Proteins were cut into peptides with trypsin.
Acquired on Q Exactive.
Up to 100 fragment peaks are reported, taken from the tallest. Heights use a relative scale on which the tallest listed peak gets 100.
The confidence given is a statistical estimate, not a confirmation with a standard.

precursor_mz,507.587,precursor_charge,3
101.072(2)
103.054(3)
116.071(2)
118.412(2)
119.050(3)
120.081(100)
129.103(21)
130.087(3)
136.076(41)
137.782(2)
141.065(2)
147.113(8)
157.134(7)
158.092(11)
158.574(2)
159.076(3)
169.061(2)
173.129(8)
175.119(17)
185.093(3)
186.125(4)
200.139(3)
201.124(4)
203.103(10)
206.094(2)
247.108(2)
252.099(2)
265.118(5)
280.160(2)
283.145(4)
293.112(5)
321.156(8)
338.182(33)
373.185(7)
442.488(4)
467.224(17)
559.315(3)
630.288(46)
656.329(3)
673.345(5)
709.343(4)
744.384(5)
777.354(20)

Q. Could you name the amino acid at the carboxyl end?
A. R, that is, arginine.

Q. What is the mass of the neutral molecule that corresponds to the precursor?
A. It is 1519.739 Da, since (m/z − 1.00728) × 3 gives that value.

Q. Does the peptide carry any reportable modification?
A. No, there is none to report.

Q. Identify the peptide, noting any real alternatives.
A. {"KTTVENAFYEYR": "99%"}

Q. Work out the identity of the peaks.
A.
* 175.119 = y1
* 338.182 = y2
* 467.224 = y3
* 630.288 = y4
* 777.354 = y5
* 559.315 = b5
* 280.160 = b5++
* 673.345 = b6
* 744.384 = b7
* 158.092 = y1-NH3
* 321.156 = y2-NH3
* 656.329 = b6-NH3
* 173.129 = int. TV-CO
* 185.093 = int. TT-H2O
* 201.124 = int. TV
* 203.103 = int. TT
* 265.118 = int. YE-CO
* 293.112 = int. YE
* 120.081 = Imm-F
* 136.076 = Imm-Y

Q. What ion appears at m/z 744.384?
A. The ion observed at m/z 744.384 is b7. It represents the first 7 residues (KTTVENA), charge 1+.

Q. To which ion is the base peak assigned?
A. m/z: 120.081 | Ion: Imm-F | Description: the immonium ion of phenylalanine

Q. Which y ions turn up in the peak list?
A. y1, y2, y3, y4 and y5.

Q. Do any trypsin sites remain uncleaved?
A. The peptide has 1, after K1.